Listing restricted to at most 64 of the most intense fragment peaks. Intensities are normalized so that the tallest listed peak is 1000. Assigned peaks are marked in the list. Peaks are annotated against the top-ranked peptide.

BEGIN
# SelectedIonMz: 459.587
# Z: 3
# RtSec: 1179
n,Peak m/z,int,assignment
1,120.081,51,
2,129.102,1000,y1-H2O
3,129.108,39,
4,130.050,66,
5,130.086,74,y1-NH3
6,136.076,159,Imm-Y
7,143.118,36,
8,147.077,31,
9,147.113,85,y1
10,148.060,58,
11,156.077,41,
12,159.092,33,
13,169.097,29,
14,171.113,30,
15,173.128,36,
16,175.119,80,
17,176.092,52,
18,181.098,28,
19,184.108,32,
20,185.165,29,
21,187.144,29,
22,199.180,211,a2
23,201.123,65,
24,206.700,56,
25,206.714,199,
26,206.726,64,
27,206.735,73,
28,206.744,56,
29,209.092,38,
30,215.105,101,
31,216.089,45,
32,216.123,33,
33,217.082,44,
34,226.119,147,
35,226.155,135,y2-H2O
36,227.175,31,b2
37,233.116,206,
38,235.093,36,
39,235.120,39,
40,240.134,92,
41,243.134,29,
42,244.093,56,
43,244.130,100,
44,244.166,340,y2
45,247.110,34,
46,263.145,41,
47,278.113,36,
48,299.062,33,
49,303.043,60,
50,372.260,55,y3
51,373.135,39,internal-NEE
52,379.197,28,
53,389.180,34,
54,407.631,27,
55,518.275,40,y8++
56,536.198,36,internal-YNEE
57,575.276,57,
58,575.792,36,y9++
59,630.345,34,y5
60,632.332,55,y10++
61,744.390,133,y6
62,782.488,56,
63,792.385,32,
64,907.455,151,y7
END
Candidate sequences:
* LLDKYNEEKPK, probability 0.99
Modified residues: none; Elemental formula: C62H101N15O20; Calculated mass: 1375.7347 Da; Explained intensity: 50%; Species: Bos taurus; Observed mass: 1375.739 Da; Order not shown by the fragments: none

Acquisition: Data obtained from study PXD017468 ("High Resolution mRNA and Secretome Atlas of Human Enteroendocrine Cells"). Species sampled: Homo sapiens. Sample details: material: organoid conditioned medium; treatment: forskolin; dose: 10 µM; time: 24 h secretion after 5 days differentiation; extract: 10 kDa filtrate, endogenous peptides. The peptides come from proteins digested with trypsin. Setup: Q Exactive HF, HCD.